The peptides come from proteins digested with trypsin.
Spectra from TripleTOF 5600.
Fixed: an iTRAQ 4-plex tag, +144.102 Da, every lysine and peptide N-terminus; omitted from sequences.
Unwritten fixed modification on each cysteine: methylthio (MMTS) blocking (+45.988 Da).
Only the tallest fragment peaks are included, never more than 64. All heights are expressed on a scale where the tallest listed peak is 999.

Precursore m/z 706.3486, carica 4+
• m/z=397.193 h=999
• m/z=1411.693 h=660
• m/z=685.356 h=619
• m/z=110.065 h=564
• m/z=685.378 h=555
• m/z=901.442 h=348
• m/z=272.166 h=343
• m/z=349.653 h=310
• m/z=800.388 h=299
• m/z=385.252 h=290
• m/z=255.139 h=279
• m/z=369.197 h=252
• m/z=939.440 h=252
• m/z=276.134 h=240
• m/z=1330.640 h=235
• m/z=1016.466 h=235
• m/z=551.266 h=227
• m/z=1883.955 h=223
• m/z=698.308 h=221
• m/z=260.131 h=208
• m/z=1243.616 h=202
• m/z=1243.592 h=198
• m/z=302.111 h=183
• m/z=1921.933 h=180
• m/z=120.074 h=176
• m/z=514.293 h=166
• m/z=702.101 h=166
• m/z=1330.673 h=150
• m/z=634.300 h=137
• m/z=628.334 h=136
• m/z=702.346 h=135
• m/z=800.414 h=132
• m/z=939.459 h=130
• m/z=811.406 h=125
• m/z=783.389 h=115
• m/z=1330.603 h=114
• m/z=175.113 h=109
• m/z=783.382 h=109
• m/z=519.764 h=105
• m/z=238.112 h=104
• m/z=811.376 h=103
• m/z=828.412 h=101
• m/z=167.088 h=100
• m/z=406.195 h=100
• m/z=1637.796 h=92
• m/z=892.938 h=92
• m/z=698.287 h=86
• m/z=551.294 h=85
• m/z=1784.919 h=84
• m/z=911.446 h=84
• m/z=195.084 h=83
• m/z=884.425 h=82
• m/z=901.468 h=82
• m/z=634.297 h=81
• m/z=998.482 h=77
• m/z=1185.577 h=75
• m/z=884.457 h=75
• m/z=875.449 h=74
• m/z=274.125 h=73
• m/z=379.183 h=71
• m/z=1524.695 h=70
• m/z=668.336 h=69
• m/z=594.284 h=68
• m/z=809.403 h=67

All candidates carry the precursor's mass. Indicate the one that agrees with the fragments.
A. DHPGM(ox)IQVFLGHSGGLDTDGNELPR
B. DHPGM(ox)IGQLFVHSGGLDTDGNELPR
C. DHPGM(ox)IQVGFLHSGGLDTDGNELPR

It's A: DHPGM(ox)IQVFLGHSGGLDTDGNELPR. Count of matched b and y ions: 25 for A, 18 for B and 22 for C.

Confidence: confident
Ions assigned: [(272.166, "y2"), (385.252, "y3"), (514.293, "y4"), (628.334, "y5"), (685.356, "y6"), (800.388, "y7"), (901.442, "y8"), (1016.466, "y9"), (1243.592, "y12"), (1330.640, "y13"), (1524.695, "y15"), (1637.796, "y16"), (892.938, "y17^2+"), (1883.955, "y18"), (809.403, "y23^3+"), (260.131, "b1"), (397.193, "b2"), (551.266, "b4"), (276.134, "b4^2+"), (698.308, "b5"), (349.653, "b5^2+"), (811.376, "b6"), (406.195, "b6^2+"), (939.440, "b7"), (519.764, "b8^2+"), (1185.577, "b9"), (1921.933, "b17"), (255.139, "y2-NH3"), (668.336, "y6-NH3"), (884.425, "y8-NH3"), (379.183, "b2-H2O"), (634.300, "b5-CH4SO"), (875.449, "b7-CH4SO"), (369.197, "a2"), (783.389, "a6"), (911.446, "a7"), (702.101, "parent-NH3^4+"), (702.346, "parent-NH3^4+ 13C")]